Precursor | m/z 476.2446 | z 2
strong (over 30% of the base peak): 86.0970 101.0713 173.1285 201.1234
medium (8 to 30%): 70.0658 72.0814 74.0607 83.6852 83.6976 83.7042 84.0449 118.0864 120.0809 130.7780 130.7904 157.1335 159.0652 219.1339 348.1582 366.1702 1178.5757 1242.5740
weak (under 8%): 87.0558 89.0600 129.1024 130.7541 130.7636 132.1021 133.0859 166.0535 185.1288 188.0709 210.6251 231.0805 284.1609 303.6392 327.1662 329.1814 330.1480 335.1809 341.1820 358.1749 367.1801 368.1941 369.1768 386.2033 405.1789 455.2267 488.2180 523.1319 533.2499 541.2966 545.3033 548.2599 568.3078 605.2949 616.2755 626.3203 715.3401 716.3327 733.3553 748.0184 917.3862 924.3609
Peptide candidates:
1. SLQGSIM[Oxidation]TV (prob. 99%)
Modifications: oxidation on M7
Chemical formula: C39H70N10O15S
Calculated monoisotopic mass: 950.4743 Da
Explained intensity: 59%
Bonds covered: 6 of 8
Neutral mass: 950.475 Da
Ion assignments:
m/z 72.0814: immonium V
m/z 74.0607: immonium T
m/z 84.0449: immonium Q-NH3
m/z 86.0970: immonium L/I
m/z 101.0713: immonium Q
m/z 118.0864: y1
m/z 173.1285: a2
m/z 201.1234: b2
m/z 219.1339: y2
m/z 329.1814: b3
m/z 348.1582: y3-H2O
m/z 366.1702: y3
m/z 368.1941: b4-H2O
m/z 369.1768: b4-NH3
m/z 386.2033: b4
m/z 405.1789: GSIM[Oxidation] internal
m/z 455.2267: b5-H2O
m/z 568.3078: b6-H2O
m/z 605.2949: y6-H2O
m/z 715.3401: b7-H2O
m/z 716.3327: b7-NH3
m/z 733.3553: b7

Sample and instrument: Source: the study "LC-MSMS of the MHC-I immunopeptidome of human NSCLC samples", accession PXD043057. The analysed material came from Homo sapiens. The sample: material: lung tumor tissue; clinical group: non-small cell lung carcinoma; extract: MHC class I immunoprecipitation (W6/32), eluted peptides. Take into account that no protease digestion was applied to these peptides. Instrument = orbitrap.